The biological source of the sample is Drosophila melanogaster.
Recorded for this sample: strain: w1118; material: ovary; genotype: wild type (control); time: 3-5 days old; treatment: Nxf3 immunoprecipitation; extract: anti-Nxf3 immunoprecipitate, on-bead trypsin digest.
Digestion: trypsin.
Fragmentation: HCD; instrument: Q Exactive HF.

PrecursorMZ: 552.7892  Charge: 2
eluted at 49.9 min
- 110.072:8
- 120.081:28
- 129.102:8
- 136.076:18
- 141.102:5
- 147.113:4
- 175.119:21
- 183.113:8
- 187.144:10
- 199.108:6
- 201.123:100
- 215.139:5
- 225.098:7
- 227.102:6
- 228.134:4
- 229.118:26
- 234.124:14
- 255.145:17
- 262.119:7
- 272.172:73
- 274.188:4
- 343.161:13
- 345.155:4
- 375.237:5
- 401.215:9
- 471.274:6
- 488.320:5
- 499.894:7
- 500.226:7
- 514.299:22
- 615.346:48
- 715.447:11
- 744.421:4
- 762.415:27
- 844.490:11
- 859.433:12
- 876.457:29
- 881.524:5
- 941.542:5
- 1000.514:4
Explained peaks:
y1: 175.119
y2: 272.172
y3: 401.215
y4: 514.299
y5: 615.346
y6: 762.415
y7: 876.457
b2: 229.118
b3: 343.161
y2-NH3: 255.145
y7-NH3: 859.433
a2: 201.123
internal TI-CO: 187.144
internal EP-CO: 199.108
internal TI: 215.139
internal EP: 227.102
internal LN: 228.134
internal NF-CO: 234.124
internal NF: 262.119
imm. F: 120.081
Likeliest peptide: DLNFTIEPR [0.99]
Modified residues: none
Molecular formula: C49H77N13O16
Mass error: +2.5 ppm
Matched intensity: 78%
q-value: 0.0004
Protein match: LD17001p (rdog, Q961D3)
Location: 1117-1125
Observed mass: 1103.564 Da
Order not shown by the fragments: D1-L2